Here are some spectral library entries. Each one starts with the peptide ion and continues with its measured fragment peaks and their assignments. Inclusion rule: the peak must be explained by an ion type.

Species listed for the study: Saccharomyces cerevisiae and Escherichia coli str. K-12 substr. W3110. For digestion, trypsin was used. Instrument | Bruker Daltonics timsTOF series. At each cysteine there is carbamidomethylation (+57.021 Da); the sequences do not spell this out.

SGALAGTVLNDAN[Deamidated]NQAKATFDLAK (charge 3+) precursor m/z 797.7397
216.099 : 0.038 = b3+
371.227 : 0.031 = int. GTVL
372.223 : 0.036 = a5+
400.221 : 0.102 = b5+
429.238 : 0.029 = y4-NH3+
457.233 : 0.027 = b6+
540.275 : 0.060 = b7-H2O+
603.830 : 0.068 = y11++
639.343 : 0.070 = b8-H2O+
657.353 : 0.035 = b8+
696.854 : 0.040 = y13++
752.430 : 0.040 = b9-H2O+
754.379 : 0.037 = y14++
765.409 : 0.070 = y7+
791.729 : 0.068 = precursor-H2O+++
917.470 : 0.110 = y17++
1321.678 : 0.131 = y12+
1621.772 : 0.264 = y15+
1734.857 : 0.561 = y16+
1934.990 : 0.223 = y18+
1973.973 : 0.147 = y19-H2O+
1992.008 : 1.000 = y19+
2045.009 : 0.195 = y20-H2O+
2063.033 : 0.585 = y20+
2176.118 : 0.201 = y21+
2247.156 : 0.037 = y22+
Posterior probability: 85%
Next best: SGALAGTVLNDANN[Deamidated]QAKATFDLAK (10%)